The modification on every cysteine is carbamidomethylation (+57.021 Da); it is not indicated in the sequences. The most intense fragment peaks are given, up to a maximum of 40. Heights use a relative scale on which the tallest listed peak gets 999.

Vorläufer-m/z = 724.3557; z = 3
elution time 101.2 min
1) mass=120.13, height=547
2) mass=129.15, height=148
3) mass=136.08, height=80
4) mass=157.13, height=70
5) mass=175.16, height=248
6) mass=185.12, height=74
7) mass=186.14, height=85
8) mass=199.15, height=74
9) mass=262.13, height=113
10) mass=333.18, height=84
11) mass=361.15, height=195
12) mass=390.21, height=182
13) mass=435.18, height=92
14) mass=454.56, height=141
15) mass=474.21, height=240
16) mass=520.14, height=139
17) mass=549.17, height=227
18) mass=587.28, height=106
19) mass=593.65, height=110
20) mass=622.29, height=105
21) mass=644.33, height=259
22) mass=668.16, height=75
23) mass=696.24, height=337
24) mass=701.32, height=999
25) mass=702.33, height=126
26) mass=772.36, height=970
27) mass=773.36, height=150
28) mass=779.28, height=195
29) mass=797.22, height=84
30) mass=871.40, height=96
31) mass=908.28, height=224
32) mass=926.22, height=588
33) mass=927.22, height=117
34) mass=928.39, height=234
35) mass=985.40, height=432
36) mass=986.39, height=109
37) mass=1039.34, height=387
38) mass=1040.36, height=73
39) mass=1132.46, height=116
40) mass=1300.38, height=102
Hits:
* (-17.03)-QHDANFTELFGGVAGGLIADR (confidence 99%)
Modifications: cyclisation to pyroglutamate on the N-terminus; Calculated monoisotopic mass: 2170.0443 Da; Precursor mass error: +0.4 ppm; Share of listed intensity explained: 89%; Bonds covered: 16 of 20; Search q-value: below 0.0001; Protein: Uncharacterized protein (SPN3US_0252, G5DEZ5); Position in protein: 65-85; Residues whose order the peaks leave open: Q1-A4, A19-D20
Peaks accounted for: 120.13: imm. F, 157.13: y1-H2O, 175.16: y1, 361.15: y3, 435.18: b4, 474.21: y4, 520.14: b9++, 549.17: b5, 587.28: y5, 593.65: b10++, 622.29: b11++, 644.33: y6, 668.16: a6, 696.24: b6, 701.32: y7, 702.33: y7 M+1, 772.36: y8, 773.36: y8 M+1, 779.28: b7-H2O, 797.22: b7, 871.40: y9, 908.28: b8-H2O, 926.22: b8, 927.22: b8 M+1, 928.39: y10, 985.40: y11, 986.39: y11 M+1, 1039.34: b9, 1040.36: b9 M+1, 1132.46: y12, 1300.38: b12

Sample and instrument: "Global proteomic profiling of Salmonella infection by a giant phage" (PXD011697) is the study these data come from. Sample organism: Salmonella phage SPN3US. Recorded for this sample: material: cells; medium: M9CA medium with glucose. The proteins underwent trypsin digestion. Acquired on Orbitrap Fusion Lumos. MS2 resolution: low (0.5 m/z tolerance).